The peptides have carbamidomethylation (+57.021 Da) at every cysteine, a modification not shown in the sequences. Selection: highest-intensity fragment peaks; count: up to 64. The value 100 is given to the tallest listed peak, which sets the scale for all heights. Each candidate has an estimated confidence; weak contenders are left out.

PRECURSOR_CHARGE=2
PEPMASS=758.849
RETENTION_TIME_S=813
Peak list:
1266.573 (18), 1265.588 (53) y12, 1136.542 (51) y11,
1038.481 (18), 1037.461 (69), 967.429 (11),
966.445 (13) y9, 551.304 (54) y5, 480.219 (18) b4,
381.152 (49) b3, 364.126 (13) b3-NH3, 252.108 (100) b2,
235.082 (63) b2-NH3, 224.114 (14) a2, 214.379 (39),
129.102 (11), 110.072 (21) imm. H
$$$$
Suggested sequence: NHEVANADDAHAPR, highly likely
Mods: none
Elemental formula: C61H93N23O23
Calculated mass: 1515.6815 Da
Bonds covered: 5 of 13
Taxon: Dreissena polymorpha
Neutral mass: 1515.683 Da
Stretches of unproven order: N1-H2, N6-D9, A10-R14

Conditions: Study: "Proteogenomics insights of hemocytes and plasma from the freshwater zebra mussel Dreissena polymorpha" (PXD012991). The sample analysed here came from Dreissena polymorpha. The enzyme used for digestion was trypsin. The mass spectrometer was Q Exactive.